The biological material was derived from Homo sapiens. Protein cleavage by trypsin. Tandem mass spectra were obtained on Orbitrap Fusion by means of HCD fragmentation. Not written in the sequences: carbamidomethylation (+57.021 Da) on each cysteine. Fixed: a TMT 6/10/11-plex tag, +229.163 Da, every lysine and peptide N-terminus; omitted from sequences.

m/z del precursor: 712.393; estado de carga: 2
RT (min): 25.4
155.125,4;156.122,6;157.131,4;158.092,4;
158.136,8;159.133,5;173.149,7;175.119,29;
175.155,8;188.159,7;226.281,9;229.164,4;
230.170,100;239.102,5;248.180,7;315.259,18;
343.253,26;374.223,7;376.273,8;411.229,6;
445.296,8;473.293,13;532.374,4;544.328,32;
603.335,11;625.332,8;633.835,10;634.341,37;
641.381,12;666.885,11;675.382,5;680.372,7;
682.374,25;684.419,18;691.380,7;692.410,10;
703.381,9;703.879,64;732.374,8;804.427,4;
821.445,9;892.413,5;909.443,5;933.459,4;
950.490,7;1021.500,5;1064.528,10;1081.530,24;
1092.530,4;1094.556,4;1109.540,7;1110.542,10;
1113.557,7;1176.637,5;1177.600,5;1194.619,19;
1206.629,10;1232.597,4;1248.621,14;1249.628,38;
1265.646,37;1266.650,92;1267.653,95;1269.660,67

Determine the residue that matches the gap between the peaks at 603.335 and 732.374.
Between the peaks lies a gap of 129.039, matching glutamate (E), for which the residue mass is 129.043.

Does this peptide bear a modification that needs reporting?
No modification to report.

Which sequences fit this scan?
LMEECKR
Conf.: 99%

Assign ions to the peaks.
175.119 = y1 | 532.374 = y2 | 692.410 = y3 | 821.445 = y4 | 411.229 = y4²⁺ | 950.490 = y5 | 1081.530 = y6 | 343.253 = b1 | 603.335 = b3 | 732.374 = b4 | 892.413 = b5 | 625.332 = b6²⁺ | 158.092 = y1-NH3 | 675.382 = y3-NH3 | 804.427 = y4-NH3 | 933.459 = y5-NH3 | 315.259 = a1 | 703.381 = parent-H2O²⁺ | 703.879 = parent-NH3²⁺ | 230.170 = whole tag

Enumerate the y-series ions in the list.
y1, y2, y3, y4, y5 and y6.

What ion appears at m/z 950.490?
The peak at m/z 950.490 comes from y5, that is, the last 5 residues (EECKR), charge 1+.